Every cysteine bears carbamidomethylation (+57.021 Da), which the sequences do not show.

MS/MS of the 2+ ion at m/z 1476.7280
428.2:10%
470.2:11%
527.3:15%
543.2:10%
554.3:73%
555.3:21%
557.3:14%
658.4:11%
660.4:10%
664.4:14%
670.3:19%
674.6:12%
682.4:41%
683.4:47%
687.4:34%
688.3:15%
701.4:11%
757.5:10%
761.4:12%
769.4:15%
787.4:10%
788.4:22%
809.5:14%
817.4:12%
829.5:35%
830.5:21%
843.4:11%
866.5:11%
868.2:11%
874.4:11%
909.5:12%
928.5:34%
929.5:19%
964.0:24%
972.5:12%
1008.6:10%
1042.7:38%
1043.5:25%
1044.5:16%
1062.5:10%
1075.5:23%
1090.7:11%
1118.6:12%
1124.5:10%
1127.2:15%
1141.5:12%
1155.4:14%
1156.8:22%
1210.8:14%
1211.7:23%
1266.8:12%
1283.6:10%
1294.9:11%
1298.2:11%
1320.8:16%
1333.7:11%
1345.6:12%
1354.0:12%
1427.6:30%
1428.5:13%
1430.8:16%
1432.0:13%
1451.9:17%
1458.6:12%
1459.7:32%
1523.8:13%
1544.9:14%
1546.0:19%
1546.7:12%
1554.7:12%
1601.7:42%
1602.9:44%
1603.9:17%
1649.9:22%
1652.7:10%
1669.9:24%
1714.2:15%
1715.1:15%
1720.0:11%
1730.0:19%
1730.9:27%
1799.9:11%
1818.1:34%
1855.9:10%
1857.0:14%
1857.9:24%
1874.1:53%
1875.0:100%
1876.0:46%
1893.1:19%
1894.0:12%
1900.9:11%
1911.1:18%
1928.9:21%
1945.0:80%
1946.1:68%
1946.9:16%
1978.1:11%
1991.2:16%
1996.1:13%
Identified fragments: 554.3 [y5+], 555.3 [y5+ isotope], 664.4 [y6-H2O+], 682.4 [y6+], 687.4 [b7-H2O+], 787.4 [b8-NH3+], 829.5 [y7+], 830.5 [y7+ isotope], 843.4 [b9-H2O+], 928.5 [y8+], 929.5 [y8+ isotope], 1008.6 [b10+], 1042.7 [y9+], 1043.5 [y9+ isotope], 1062.5 [b11-NH3+], 1118.6 [b12-H2O+], 1210.8 [y23++], 1283.6 [y11+], 1333.7 [b14-H2O+], 1430.8 [y12+], 1432.0 [y12+ isotope], 1544.9 [y13+], 1601.7 [y14+], 1602.9 [y14+ isotope], 1652.7 [b17-NH3+], 1669.9 [b17+], 1730.0 [y15+], 1857.0 [y17-NH3+], 1874.1 [y17+], 1911.1 [b19+], 1945.0 [y18+], 1946.1 [y18+ isotope]
ID: VFGNDATVGFAGSQGNFQLNVFKPVMAH
Posterior probability: 99%
Modifications: none
Elemental formula: C134H198N36O38S
Error: +0.9 ppm
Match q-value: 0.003
Organism: Cutibacterium granulosum
Precursor neutral mass: 2951.441 Da
Termini: one end was not made by the enzyme

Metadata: Taxon: Cutibacterium granulosum DSM 20700. Protease used: trypsin. The spectra come from Orbitrap Fusion Lumos, and fragmentation was by CID. Fragment tolerance: 0.5 m/z.